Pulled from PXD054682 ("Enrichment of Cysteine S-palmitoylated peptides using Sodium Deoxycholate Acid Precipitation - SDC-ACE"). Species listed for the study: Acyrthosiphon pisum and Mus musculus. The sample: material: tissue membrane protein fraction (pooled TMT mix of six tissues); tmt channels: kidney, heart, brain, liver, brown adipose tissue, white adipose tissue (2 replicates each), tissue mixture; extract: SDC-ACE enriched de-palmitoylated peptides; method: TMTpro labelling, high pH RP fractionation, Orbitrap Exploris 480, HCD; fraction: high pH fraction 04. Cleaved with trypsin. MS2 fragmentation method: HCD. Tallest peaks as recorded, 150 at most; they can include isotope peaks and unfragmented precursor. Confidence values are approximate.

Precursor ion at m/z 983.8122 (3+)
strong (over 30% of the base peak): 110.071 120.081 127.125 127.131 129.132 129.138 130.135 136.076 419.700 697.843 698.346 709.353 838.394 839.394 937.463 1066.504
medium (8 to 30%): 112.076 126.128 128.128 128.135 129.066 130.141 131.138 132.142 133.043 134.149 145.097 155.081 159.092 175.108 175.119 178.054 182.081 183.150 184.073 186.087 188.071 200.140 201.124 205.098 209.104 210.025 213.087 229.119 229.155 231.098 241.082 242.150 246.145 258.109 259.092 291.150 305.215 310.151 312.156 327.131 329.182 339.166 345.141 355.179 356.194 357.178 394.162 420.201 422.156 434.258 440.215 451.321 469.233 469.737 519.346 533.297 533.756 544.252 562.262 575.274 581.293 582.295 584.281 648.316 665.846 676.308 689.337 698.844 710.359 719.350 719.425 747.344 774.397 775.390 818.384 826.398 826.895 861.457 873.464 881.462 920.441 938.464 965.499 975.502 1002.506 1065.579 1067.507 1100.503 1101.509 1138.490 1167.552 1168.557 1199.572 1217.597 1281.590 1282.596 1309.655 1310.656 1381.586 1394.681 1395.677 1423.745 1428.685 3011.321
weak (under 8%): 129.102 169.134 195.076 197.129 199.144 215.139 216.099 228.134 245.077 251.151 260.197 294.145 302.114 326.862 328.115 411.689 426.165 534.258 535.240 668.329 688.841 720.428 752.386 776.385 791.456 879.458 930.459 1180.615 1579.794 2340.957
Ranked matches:
1. [+304.2071]-EM[+15.9949]QEVETNLQEVVFDYLHATAY (0.98)
Modified residues: a TMTpro tag on the N-terminus and oxidation on M2
Chemical formula: C125[13C]7H198N28[15N]2O44S
Theoretical neutral mass: 2948.4074 Da
Precursor mass error: +2.5 ppm
Intensity explained: 51%
Backbone bonds with an ion: 13 of 21
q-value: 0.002
Peptide ends: one end was not made by the enzyme
Residues whose order the peaks leave open: Q10-V12, F14-L17, H18-A21
Annotated peaks: H immonium 110.071 | F immonium 120.081 | reporter ion 126.128 | reporter ion 127.125 | reporter ion 127.131 | reporter ion 128.128 | reporter ion 128.135 | reporter ion 129.132 | reporter ion 129.138 | reporter ion 130.135 | reporter ion 130.141 | reporter ion 131.138 | reporter ion 132.142 | reporter ion 134.149 | Y immonium 136.076 | y(1) 182.081 | whole tag 305.215 | internal HAT 310.151 | internal ETN-H2O 327.131 | internal TNL 329.182 | internal QEV-H2O 339.166 | internal ETN 345.141 | internal NLQ 356.194 | internal QEV 357.178 | internal FDY 426.165 | b(1) 434.258 | y(5)-H2O 544.252 | y(5) 562.262 | b(2) 581.293 | b(2) M+1 582.295 | b(3) 709.353 | b(3) M+1 710.359 | b(4)-CH4SO 774.397 | y(14)-NH3 2+ 826.398 | y(14)-NH3 2+ M+1 826.895 | b(4) 838.394 | y(21) 3+ 839.394 | b(5)-CH4SO 873.464 | b(5)-NH3 920.441 | b(5) 937.463 | b(5) M+1 938.464 | b(6)-CH4SO 1002.506 | b(6) 1066.504 | b(6) M+1 1067.507 | y(9) 1100.503 | y(9) M+1 1101.509 | b(7) 1167.552 | b(7) M+1 1168.557 | y(10) 1199.572 | b(8)-CH4SO 1217.597 | b(8) 1281.590 | b(8) M+1 1282.596 | b(9) 1394.681 | b(9) M+1 1395.677